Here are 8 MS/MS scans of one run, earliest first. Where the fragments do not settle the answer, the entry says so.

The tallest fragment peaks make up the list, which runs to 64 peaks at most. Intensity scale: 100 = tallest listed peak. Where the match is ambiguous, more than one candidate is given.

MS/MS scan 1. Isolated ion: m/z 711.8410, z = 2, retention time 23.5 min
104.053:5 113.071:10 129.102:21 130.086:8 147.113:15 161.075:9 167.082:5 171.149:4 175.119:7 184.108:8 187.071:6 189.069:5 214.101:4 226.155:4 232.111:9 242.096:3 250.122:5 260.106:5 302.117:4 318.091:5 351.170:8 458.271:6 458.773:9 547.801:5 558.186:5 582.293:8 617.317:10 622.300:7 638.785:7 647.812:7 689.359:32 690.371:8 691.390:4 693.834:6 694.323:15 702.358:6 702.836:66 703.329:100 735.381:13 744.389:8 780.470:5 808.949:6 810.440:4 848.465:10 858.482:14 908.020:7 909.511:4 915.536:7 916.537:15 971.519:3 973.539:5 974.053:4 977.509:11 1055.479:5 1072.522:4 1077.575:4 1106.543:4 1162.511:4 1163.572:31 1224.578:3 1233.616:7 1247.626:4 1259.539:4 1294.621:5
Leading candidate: QMGEEIIRDTCK
ID confidence: highly likely
Alternative assignments: none
Marked peaks: 147.113 y1, 250.122 y2, 351.170 y3, 622.300 y5, 735.381 y6, 848.465 y7, 977.509 y8, 1106.543 y9, 1163.572 y10, 582.293 y10 2+, 1294.621 y11, 647.812 y11 2+, 260.106 b2, 638.785 b11 2+, 129.102 y1-H2O, 130.086 y1-NH3, 242.096 b2-H2O, 558.186 b5-NH3, 1055.479 b9-NH3, 1259.539 b11-NH3, 232.111 a2, 702.836 precursor-H2O 2+, 703.329 precursor-NH3 2+, 161.075 internal MG-CO, 187.071 internal GE, 189.069 internal MG, 104.053 immonium M

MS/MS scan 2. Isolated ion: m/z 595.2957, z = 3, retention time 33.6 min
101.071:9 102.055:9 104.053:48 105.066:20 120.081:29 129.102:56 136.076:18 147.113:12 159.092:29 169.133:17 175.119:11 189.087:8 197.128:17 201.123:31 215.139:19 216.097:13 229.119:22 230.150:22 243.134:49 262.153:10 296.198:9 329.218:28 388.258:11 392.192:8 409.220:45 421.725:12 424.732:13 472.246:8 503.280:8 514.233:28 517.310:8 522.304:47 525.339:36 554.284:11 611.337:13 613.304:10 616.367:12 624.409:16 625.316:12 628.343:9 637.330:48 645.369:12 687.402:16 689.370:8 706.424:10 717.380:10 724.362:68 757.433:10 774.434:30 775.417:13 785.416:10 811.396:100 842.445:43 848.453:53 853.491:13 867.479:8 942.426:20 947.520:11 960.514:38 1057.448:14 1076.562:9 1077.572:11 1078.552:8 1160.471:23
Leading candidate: TKVPVVCDMSSDIFSR
ID confidence: highly likely
Alternative assignments: none
Marked peaks: 175.119 y1, 262.153 y2, 409.220 y3, 522.304 y4, 637.330 y5, 724.362 y6, 811.396 y7, 942.426 y8, 1160.471 y10, 230.150 b2, 329.218 b3, 525.339 b5, 624.409 b6, 842.445 b8, 421.725 b8 2+, 392.192 y3-NH3, 169.133 internal VP-CO, 197.128 internal VP, 201.123 internal DI-CO, 229.119 internal DI, 296.198 internal VPV, 514.233 internal PVVCD, 104.053 immonium M, 120.081 immonium F

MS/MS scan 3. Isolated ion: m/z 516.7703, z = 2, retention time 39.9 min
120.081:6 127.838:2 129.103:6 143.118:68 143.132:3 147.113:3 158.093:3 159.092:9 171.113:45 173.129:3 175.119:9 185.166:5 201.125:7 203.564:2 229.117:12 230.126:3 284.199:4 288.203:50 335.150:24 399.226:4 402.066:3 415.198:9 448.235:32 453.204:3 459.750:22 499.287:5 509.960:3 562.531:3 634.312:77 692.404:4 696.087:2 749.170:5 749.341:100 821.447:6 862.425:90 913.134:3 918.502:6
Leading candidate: AVIDWLCGR
ID confidence: highly likely
Alternative assignments: none
Marked peaks: 175.119 y1, 335.150 y3, 448.235 y4, 634.312 y5, 749.341 y6, 862.425 y7, 171.113 b2, 284.199 b3, 399.226 b4, 158.093 y1-NH3, 143.118 a2, 201.125 internal ID-CO, 229.117 internal ID, 415.198 internal IDW, 159.092 immonium W

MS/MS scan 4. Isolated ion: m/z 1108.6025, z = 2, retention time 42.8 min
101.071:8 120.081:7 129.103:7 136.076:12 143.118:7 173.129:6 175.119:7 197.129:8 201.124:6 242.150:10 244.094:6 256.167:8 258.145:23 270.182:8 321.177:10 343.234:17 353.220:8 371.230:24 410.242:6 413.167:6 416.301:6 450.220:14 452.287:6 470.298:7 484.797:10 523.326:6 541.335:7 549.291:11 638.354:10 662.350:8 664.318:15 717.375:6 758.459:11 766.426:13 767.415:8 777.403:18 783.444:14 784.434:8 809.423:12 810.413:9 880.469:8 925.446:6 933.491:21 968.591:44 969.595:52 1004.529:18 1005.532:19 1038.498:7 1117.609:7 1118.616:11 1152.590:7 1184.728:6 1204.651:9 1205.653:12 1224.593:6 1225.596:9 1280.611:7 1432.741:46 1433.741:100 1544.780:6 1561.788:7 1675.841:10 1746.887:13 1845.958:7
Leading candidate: SIGIVANQ[Deamidated]PMSLAGVLDVESSK
ID confidence: about even
Alternative assignments: SIGIVANQPMSLAGVLDVESSK as its M+1 isotope (less likely); SIGIVAN[Deamidated]QPMSLAGVLDVESSK (less likely)
Either deamidation, or the instrument picked a heavier isotope.
Marked peaks (best match): 321.177 y3, 450.220 y4, 549.291 y5, 664.318 y6, 777.403 y7, 933.491 y9, 1004.529 y10, 1117.609 y11, 1204.651 y12, 1432.741 y14, 1561.788 y15, 1675.841 y16, 201.124 b2, 258.145 b3, 371.230 b4, 470.298 b5, 541.335 b6, 129.103 y1-H2O, 353.220 b4-H2O, 452.287 b5-H2O, 523.326 b6-H2O, 638.354 b7-NH3, 173.129 a2, 343.234 a4, 242.150 internal LAG, 270.182 internal GIV, 1005.532 y10 13C, 1205.653 y12 13C

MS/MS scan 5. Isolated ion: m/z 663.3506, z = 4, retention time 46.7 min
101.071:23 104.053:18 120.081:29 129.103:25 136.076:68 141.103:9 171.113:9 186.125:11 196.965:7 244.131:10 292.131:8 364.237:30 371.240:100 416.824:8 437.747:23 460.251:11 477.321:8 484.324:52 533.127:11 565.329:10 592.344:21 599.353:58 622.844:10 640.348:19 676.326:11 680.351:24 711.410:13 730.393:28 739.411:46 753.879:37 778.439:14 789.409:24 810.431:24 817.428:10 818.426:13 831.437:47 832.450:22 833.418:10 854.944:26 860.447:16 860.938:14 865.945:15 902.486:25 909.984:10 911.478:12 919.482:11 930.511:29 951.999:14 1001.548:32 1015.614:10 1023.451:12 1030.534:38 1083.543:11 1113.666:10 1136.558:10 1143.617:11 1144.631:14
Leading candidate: IIHIDFYQLFDDKAVTMDIPVR as its M+1 isotope
ID confidence: almost certain
Alternative assignments: none
Elemental formula: C123H189N29O34S; Bonds covered: 17 of 21; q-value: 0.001
Marked peaks: 371.240 y3, 186.125 y3 2+, 484.324 y4, 599.353 y5, 730.393 y6, 831.437 y7, 930.511 y8, 1001.548 y9, 565.329 y10 2+, 622.844 y11 2+, 680.351 y12 2+, 753.879 y13 2+, 810.431 y14 2+, 364.237 b3, 477.321 b4, 592.344 b5, 739.411 b6, 902.486 b7, 1030.534 b8, 1143.617 b9, 860.447 b14 2+, 909.984 b15 2+, 1083.543 b18 2+, 865.945 y15-NH3 2+, 951.999 b16-NH3 2+, 171.113 internal AV, 244.131 internal DK, 292.131 internal YQ, 101.071 immonium Q, 104.053 immonium M, 120.081 immonium F, 136.076 immonium Y

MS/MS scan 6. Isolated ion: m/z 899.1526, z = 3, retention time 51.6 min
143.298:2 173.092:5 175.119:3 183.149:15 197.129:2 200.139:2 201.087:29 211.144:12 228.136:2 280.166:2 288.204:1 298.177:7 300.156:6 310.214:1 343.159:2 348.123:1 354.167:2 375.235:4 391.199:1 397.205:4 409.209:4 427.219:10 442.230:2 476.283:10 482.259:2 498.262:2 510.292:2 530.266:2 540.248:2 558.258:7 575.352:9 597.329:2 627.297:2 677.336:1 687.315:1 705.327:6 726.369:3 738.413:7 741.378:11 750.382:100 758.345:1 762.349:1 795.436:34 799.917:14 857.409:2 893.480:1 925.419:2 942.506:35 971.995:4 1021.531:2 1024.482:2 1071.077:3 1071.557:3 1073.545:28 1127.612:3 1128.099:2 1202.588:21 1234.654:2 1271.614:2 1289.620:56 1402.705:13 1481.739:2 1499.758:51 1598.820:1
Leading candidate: NIDVIVVGTGLAGGSAAATLAELGYNVK plus a sodium ion in place of a proton (+21.982 Da), site not determined
ID confidence: less likely
Alternative assignments: none
Marked peaks: 971.995 y21 2+, 1021.531 y22 2+, 1071.077 y23 2+, 1127.612 y24 2+, 1234.654 y26 2+, 228.136 b2, 343.159 b3, 442.230 b4, 200.139 a2, 893.480 precursor-NH3 3+

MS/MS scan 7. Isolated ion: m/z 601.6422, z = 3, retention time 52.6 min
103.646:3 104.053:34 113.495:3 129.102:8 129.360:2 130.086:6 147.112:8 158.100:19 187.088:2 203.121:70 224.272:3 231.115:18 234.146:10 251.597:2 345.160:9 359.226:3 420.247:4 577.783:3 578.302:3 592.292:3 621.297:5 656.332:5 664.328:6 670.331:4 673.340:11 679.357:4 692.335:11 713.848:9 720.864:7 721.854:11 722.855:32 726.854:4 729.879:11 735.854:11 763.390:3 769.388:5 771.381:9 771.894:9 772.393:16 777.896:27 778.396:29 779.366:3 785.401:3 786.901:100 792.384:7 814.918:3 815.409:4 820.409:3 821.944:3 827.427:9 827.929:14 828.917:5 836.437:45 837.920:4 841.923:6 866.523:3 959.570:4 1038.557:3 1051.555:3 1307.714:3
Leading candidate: MVNLYNALLLAESVSK with a calcium ion in place of two protons (+37.947 Da); the site is not settled
ID confidence: highly likely
Alternative assignments: none
Marked peaks: 147.112 y1, 234.146 y2, 420.247 y4, 673.340 y12 2+, 729.879 y13 2+, 786.901 y14 2+, 836.437 y15 2+, 231.115 b2, 345.160 b3, 621.297 b5, 129.102 y1-H2O, 130.086 y1-NH3, 664.328 y12-H2O 2+, 777.896 y14-H2O 2+, 778.396 y14-NH3 2+, 827.427 y15-H2O 2+, 827.929 y15-NH3 2+, 203.121 a2, 104.053 immonium M

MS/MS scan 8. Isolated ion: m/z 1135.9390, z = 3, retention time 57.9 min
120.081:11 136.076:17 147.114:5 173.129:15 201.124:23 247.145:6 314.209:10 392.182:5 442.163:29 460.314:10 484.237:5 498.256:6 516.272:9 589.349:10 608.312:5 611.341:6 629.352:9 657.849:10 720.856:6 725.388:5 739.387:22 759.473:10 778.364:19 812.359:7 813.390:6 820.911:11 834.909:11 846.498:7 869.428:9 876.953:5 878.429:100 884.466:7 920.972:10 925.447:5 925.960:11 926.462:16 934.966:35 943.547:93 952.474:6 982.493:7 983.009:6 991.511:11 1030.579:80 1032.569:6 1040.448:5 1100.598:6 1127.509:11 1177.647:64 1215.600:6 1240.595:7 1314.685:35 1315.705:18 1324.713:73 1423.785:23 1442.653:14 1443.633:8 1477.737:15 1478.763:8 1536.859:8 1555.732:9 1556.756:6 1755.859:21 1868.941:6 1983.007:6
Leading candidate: TVISDLSDLRDVYYDILVFFSPSGIESLLK as its M+1 isotope
ID confidence: almost certain
Alternative assignments: none
Elemental formula: C158H246N34O49; Bonds covered: 21 of 29; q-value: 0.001
Marked peaks: 147.114 y1, 460.314 y4, 589.349 y5, 759.473 y7, 846.498 y8, 943.547 y9, 1030.579 y10, 1177.647 y11, 1324.713 y12, 1423.785 y13, 1536.859 y14, 201.124 b2, 314.209 b3, 516.272 b5, 629.352 b6, 1100.598 b10, 1215.600 b11, 608.312 b11 2+, 1314.685 b12, 657.849 b12 2+, 1477.737 b13, 739.387 b13 2+, 820.911 b14 2+, 1755.859 b15, 878.429 b15 2+, 1868.941 b16, 934.966 b16 2+, 991.511 b17 2+, 498.256 b5-H2O, 611.341 b6-H2O, 813.390 b8-H2O, 869.428 b15-H2O 2+, 925.960 b16-H2O 2+, 926.462 b16-NH3 2+, 982.493 b17-H2O 2+, 983.009 b17-NH3 2+, 173.129 a2, 247.145 internal VF, 392.182 internal YDI, 442.163 internal YYD, 484.237 internal PSGIE, 120.081 immonium F, 136.076 immonium Y

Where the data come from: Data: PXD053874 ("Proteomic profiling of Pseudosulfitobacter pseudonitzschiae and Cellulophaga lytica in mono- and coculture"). The study covers Cellulophaga lytica and Pseudosulfitobacter pseudonitzschiae. Conditions of this sample: material: cells from agar colonies; medium: RMAR agar (1.2% agar). The peptides result from digestion with trypsin. Run on Orbitrap Exploris 480, fragmented with HCD.